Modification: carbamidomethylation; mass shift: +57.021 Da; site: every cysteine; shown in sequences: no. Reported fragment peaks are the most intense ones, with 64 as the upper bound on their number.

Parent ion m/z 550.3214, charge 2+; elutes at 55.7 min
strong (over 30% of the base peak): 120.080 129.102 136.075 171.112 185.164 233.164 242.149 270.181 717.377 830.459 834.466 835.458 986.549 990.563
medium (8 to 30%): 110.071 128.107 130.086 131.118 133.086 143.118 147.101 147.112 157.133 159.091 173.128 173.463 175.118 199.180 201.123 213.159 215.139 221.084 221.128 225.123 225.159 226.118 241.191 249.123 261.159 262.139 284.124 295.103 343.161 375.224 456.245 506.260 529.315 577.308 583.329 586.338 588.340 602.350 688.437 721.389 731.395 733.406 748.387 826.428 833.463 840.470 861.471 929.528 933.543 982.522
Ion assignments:
y1: 147.11
y2: 262.14
y3: 375.22
y5: 602.35
y6: 717.38
y7: 830.46
y8: 929.53
y9: 986.55
b2: 171.11
b3: 270.18
y1-H2O: 129.10
y1-NH3: 130.09
a2: 143.12
internal IDN: 343.16
internal IDNL: 456.25
What it could be:
#1 IGVIDNLLDK | almost certain
Error: -0.2 ppm
Matched intensity: 31%
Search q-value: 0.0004
Order not shown by the fragments: N6-L7

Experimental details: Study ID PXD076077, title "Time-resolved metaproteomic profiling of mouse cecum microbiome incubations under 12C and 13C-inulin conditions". For digestion, trypsin was used. Fragmentation by HCD; spectra measured on Orbitrap Fusion.